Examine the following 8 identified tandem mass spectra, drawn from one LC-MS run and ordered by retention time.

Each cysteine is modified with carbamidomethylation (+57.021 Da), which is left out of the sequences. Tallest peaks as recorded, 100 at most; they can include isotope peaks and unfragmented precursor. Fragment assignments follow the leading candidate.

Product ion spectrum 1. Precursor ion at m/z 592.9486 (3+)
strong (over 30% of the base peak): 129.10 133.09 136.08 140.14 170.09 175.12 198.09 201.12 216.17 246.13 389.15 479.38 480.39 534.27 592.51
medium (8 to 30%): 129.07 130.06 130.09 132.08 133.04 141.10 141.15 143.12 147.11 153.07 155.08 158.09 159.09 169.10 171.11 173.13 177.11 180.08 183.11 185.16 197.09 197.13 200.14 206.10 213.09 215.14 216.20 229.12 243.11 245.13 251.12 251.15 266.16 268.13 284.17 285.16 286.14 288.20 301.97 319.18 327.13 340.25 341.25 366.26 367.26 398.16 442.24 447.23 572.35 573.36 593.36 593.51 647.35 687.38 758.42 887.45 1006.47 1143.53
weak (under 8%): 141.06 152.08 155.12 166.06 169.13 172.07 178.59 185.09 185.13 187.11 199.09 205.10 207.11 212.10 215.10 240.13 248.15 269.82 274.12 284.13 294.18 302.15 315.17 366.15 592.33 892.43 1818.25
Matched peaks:
m/z 175.12: y1
m/z 319.18: y3
m/z 447.23: y5
m/z 534.27: y6
m/z 647.35: y7
m/z 892.43: y9
m/z 1006.47: y10
m/z 1143.53: y11
m/z 158.09: y1-NH3
m/z 245.13: y2-NH3
m/z 302.15: y3-NH3
m/z 315.17: y7-H2O++
m/z 251.12: a2
Top candidate: MFNQLHNNMLSGAGSR
Certainty: 0.99

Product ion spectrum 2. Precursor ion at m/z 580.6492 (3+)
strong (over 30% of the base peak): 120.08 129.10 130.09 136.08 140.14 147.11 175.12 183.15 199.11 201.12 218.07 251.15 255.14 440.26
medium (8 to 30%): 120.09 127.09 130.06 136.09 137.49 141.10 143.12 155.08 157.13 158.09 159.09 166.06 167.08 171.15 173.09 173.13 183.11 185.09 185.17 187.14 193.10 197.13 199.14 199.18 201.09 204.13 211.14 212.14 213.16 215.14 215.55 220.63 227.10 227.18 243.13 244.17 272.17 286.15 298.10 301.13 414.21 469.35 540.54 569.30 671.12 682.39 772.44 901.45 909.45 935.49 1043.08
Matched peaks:
m/z 175.12: y1
m/z 272.17: y2
m/z 440.26: y4
m/z 220.63: y4++
m/z 569.30: y5
m/z 682.39: y6
m/z 251.15: b2
m/z 414.21: b3
m/z 158.09: y1-NH3
m/z 255.14: y2-NH3
m/z 136.08: immonium Y
Top candidate: IHYLDTTTLIEPAPR
Certainty: 0.99

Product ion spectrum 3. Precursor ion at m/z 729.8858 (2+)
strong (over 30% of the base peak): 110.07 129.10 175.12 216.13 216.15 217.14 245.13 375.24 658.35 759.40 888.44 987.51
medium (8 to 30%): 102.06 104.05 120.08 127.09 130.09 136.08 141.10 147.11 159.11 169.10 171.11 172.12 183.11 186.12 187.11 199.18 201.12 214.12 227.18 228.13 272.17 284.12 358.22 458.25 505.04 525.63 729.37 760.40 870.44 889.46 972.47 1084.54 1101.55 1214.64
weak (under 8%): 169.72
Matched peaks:
m/z 175.12: y1
m/z 375.24: y3
m/z 658.35: y6
m/z 759.40: y7
m/z 888.44: y8
m/z 987.51: y9
m/z 1101.55: y10
m/z 1214.64: y11
m/z 245.13: b2
m/z 358.22: b3
m/z 1084.54: b10
m/z 870.44: y8-H2O
m/z 217.14: a2
m/z 141.10: int PA-CO
m/z 169.10: int PA
m/z 183.11: int VT-H2O
m/z 186.12: int NV-CO
m/z 199.18: int LL-CO
m/z 201.12: int VT
m/z 214.12: int NV
m/z 227.18: int LL
m/z 228.13: int LN
m/z 284.12: int PAD
m/z 102.06: immonium E
m/z 104.05: immonium M
m/z 760.40: y7 isotope
Top candidate: MLLNVETPADVTR
Certainty: 0.99

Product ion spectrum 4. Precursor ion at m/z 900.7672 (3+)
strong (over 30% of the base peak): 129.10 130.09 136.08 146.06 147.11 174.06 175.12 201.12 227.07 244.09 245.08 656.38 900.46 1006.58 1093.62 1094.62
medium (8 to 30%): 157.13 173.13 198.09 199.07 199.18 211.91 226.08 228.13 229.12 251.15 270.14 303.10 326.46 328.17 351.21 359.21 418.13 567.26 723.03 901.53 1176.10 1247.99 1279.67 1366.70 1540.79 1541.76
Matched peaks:
m/z 147.11: y1
m/z 656.38: y6
m/z 1006.58: y9
m/z 1093.62: y10
m/z 1279.67: y12
m/z 1366.70: y13
m/z 1540.79: y15
m/z 174.06: b1
m/z 303.10: b2
m/z 418.13: b3
m/z 129.10: y1-H2O
m/z 130.09: y1-NH3
m/z 146.06: a1
m/z 1094.62: y10 isotope
Top candidate: [+42.0106]-MEDIDQSSLVSSSADSPPRPPPAFK
Certainty: 0.90

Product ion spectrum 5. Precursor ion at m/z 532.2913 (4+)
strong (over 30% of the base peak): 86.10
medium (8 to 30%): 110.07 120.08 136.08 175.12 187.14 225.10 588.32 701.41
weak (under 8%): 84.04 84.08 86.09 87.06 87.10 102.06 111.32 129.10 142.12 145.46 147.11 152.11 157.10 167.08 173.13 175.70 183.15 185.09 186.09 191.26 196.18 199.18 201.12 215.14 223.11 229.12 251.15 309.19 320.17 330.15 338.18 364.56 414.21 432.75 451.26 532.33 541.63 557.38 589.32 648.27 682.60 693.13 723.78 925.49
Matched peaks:
m/z 175.12: y1
m/z 451.26: y3
m/z 588.32: y4
m/z 701.41: y5
m/z 925.49: y7
m/z 215.14: b2
m/z 187.14: a2
m/z 157.10: int PS-CO
m/z 167.08: int PS-H2O
m/z 173.13: int LS-CO
m/z 185.09: int PS
m/z 186.09: int NA
m/z 201.12: int LS
m/z 225.10: int SH
m/z 229.12: int DI
m/z 251.15: int HL
m/z 320.17: int LSH-H2O
m/z 338.18: int LSH
m/z 86.10: immonium L/I
m/z 87.06: immonium N
m/z 110.07: immonium H
m/z 136.08: immonium Y
m/z 87.10: immonium L/I isotope
m/z 589.32: y4 isotope
Top candidate: LTPSYNADILLSHLHYLR
Certainty: 0.90

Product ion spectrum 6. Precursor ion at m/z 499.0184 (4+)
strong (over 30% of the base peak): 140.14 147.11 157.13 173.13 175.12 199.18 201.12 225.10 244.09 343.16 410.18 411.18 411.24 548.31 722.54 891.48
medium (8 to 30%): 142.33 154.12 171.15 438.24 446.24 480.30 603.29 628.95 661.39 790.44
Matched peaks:
m/z 175.12: y1
m/z 411.24: y3
m/z 548.31: y4
m/z 661.39: y5
m/z 790.44: y6
m/z 891.48: y7
m/z 446.24: y7++
m/z 244.09: b2
m/z 343.16: b3
m/z 438.24: b4-H2O
Top candidate: QDVIYELIQTELHHVR
Certainty: 0.99

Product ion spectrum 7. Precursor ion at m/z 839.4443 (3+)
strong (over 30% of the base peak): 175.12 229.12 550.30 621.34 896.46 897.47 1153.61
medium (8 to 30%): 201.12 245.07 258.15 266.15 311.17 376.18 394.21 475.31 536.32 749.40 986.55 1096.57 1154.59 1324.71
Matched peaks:
m/z 175.12: y1
m/z 550.30: y4
m/z 621.34: y5
m/z 311.17: y5++
m/z 749.40: y6
m/z 896.46: y7
m/z 1096.57: y9
m/z 1153.61: y10
m/z 201.12: int SL
m/z 229.12: int VE
m/z 258.15: int LGS
m/z 266.15: int PPA
m/z 394.21: int PPAQ
m/z 897.47: y7 isotope
Top candidate: GLLTGEQTPPAQGLGSLFQAFVER
Certainty: 0.90

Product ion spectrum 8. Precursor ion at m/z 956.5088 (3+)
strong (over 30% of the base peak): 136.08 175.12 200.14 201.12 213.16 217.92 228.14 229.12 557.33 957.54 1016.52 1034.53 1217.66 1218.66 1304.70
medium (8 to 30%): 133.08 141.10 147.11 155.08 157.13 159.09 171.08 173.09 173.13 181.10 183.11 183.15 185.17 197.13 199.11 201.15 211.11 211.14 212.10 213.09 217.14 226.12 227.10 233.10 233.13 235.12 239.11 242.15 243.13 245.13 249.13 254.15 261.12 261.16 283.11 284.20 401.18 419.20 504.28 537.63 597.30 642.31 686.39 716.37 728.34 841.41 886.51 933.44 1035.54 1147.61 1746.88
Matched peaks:
m/z 175.12: y1
m/z 686.39: y6
m/z 886.51: y8
m/z 1217.66: y11
m/z 1304.70: y12
m/z 228.14: b2
m/z 1034.53: b10
m/z 1147.61: b11
m/z 211.11: b2-NH3
m/z 716.37: b7-NH3
m/z 1016.52: b10-H2O
m/z 200.14: a2
m/z 284.20: int LAV
m/z 136.08: immonium Y
m/z 1035.54: b10 isotope
m/z 1218.66: y11 isotope
Top candidate: NIAPHTVVDSIMTALSPYASLAVNNIR
Certainty: 0.90

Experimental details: The sample under study is from Mus musculus. Sample conditions: material: LSK cells (Lin- Sca-1+ c-Kit+ hematopoietic stem and progenitor cells); method: GeLC-MS/MS, Q Exactive HF, positive ion mode; fraction: gel band 04. Proteolysis was carried out with trypsin.